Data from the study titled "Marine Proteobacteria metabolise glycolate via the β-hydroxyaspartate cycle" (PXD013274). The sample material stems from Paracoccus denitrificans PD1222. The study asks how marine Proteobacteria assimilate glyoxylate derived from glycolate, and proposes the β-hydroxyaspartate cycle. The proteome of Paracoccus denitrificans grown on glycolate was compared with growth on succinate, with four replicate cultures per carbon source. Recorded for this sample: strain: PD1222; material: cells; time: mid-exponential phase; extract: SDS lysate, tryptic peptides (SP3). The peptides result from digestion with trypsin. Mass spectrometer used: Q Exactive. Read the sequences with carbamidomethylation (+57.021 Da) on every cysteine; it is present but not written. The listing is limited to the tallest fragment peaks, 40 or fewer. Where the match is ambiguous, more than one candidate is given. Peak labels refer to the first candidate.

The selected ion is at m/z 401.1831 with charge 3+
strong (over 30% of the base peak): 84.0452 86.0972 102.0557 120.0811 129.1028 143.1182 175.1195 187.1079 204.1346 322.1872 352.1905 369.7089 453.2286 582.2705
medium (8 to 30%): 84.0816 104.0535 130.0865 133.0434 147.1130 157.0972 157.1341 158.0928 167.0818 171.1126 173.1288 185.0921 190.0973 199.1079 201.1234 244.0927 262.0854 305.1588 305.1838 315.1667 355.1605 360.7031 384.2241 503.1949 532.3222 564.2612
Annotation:
y(1)	175.12
y(2)	322.19
y(3)	453.23
y(4)	582.27
y(1)-NH3	158.09
y(2)-NH3	305.16
y(4)-H2O	564.26
b(2)-H2O	185.09
b(5)-H2O	503.19
Imm-E-H2O	84.05
Imm-E	102.06
Imm-M	104.05
Imm-F	120.08
Imm-C(cam)	133.04
Peptide candidates:
1. TTCTGVEMFR 90%
Mods: only the fixed ones | Formula: C49H80N14O17S2 | Calculated monoisotopic mass: 1200.5267 Da | Precursor error: +0.6 ppm | Bonds covered: 4 of 9 | From protein: Elongation factor Tu (tuf1, A1B002) | Species: Paracoccus denitrificans | Neutral mass: 1200.527 Da